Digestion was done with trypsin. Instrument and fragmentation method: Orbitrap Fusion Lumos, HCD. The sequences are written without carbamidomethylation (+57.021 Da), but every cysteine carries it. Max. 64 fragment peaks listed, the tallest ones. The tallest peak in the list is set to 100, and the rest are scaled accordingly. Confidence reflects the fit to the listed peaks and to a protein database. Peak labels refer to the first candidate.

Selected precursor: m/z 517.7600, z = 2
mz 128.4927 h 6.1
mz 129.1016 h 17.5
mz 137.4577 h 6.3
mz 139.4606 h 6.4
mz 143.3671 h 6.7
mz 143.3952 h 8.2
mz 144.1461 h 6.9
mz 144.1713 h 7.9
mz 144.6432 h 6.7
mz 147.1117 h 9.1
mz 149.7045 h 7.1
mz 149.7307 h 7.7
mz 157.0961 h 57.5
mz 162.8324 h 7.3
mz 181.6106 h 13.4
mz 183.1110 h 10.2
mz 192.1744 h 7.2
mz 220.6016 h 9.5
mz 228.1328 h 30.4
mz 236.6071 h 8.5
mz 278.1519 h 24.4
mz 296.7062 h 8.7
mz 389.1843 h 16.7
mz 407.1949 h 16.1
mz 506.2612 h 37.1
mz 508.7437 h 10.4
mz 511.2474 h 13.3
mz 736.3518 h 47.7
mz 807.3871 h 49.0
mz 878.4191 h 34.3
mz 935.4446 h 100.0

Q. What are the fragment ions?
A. a2 (129.1016), y1 (147.1117), b2 (157.0961), b3 (228.1328), y2 (278.1519), y3-18 (389.1843), y3 (407.1949), y4 (506.2612), b6-18 (511.2474), y6 (736.3518), y7 (807.3871), y8 (878.4191), y9 (935.4446)

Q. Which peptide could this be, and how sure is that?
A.
* VGAATEVEMK (prob. 0.99)

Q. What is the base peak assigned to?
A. m/z 935.4446: y9, the last 9 residues (GAATEVEMK), charge 1+.